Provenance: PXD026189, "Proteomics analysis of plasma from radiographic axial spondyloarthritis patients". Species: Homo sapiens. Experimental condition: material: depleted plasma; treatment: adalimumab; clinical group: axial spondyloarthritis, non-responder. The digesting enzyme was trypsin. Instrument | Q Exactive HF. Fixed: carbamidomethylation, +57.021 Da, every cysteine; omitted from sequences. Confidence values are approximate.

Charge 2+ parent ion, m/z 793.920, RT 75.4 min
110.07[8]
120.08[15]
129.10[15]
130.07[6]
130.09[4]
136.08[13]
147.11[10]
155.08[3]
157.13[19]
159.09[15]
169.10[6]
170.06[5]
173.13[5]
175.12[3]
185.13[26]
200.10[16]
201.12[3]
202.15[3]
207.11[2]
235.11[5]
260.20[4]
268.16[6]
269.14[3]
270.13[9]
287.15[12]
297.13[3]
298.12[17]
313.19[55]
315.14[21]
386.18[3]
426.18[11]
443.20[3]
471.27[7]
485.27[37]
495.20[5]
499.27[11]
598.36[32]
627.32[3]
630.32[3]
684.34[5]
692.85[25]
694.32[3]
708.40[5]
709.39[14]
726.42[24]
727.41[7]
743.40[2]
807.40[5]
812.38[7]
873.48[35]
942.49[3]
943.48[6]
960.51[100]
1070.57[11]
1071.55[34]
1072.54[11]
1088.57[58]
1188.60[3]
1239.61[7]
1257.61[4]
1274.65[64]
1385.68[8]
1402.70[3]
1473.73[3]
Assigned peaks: 147.11 y1; 260.20 y2; 485.27 y5; 598.36 y6; 726.42 y7; 873.48 y8; 960.51 y9; 1088.57 y10; 1274.65 y11; 1402.70 y12; 185.13 b2; 313.19 b3; 499.27 b4; 627.32 b5; 129.10 y1-H2O; 130.09 y1-NH3; 708.40 y7-H2O; 709.39 y7-NH3; 943.48 y9-NH3; 1070.57 y10-H2O; 1071.55 y10-NH3; 1257.61 y11-NH3; 1385.68 y12-NH3; 692.85 y12-H2O++; 157.13 a2; 471.27 a4; 200.10 internal AQ; 207.11 internal SF-CO; 235.11 internal SF; 287.15 internal QW-CO; 315.14 internal QW; 386.18 internal AQW; 443.20 internal QWQ; 120.08 imm(F); 159.09 imm(W)
Candidates, best first: {"IAQWQSFQLE(-h2o)GGLK": "high, 85%"}
Mods: dehydration on E10; Formula: C74H111N19O20; Theoretical neutral mass: 1585.8253 Da; Share of listed intensity explained: 81%; Bond coverage: 10 of 13; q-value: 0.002; Source protein: Alpha-2-macroglobulin (A2M, P01023); Protein's organism: Homo sapiens; Precursor neutral mass: 1585.825 Da; Order not fixed by the main ion series: I1-A2, E10-G12